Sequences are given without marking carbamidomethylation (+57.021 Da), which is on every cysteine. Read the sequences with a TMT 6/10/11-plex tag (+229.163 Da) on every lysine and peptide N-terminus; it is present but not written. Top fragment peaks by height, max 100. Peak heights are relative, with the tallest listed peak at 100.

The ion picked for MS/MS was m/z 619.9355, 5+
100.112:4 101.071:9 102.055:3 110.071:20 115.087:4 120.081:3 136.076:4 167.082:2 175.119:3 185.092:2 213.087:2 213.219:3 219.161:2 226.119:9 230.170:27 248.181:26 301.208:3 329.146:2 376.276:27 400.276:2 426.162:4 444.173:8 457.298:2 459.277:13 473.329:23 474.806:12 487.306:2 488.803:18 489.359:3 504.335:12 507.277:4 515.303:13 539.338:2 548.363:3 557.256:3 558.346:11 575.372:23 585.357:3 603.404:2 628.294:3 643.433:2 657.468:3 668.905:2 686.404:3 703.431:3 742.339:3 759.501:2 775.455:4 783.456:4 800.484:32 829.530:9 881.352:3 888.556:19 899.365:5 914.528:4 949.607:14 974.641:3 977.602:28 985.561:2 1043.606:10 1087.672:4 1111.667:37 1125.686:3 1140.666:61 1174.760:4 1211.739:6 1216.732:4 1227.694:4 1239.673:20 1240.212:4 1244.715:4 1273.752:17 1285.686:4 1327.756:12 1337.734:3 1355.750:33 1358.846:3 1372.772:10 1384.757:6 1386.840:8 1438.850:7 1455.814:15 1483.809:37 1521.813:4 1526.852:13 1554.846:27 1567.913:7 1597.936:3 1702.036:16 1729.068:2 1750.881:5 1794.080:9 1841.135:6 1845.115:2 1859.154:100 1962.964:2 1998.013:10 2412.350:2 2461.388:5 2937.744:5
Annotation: 101.071: Imm-Q, 102.055: Imm-E, 230.170: tag ion, 301.208: b1, 329.146: internal PSGS, 376.276: y1, 444.173: internal PSGSD, 459.277: b3, 487.306: y2-NH3, 504.335: y2, 557.256: internal PSGSDL, 558.346: b4, 575.372: y3, 686.404: y4-NH3, 703.431: y4, 783.456: y5-NH3, 800.484: y5, 914.528: y6, 985.561: y7, 1043.606: b8, 1140.666: b9, 1227.694: b10, 1327.756: a11, 1337.734: b11-H2O, 1355.750: b11, 1455.814: a12, 1483.809: b12, 1526.852: a13, 1554.846: b13, 1998.013: b18
First choice: ASAVESLRPSQQAPSGSDLANPQAQK
Confidence: near certain
Modified residues: only the fixed ones
Theoretical neutral mass: 3094.6413 Da
Explained intensity: 42%
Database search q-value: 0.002
Source protein: Envoplakin (EVPL, Q92817)
Position in protein: 501-526
Measured neutral mass: 3094.641 Da

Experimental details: Source species: Homo sapiens. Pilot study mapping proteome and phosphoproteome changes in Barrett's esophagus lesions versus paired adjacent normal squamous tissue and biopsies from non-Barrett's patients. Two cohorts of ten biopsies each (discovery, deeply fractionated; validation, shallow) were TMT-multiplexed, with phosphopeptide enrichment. Recorded for this sample: material: esophageal biopsy; multiplexed: Barrett's esophagus, paired adjacent normal and non-Barrett's control biopsies. Protease used: trypsin. Source instrument: Q Exactive HF-X. Peaks come from MaxQuant's processed lists, in which most multiply charged fragments are given as 1+.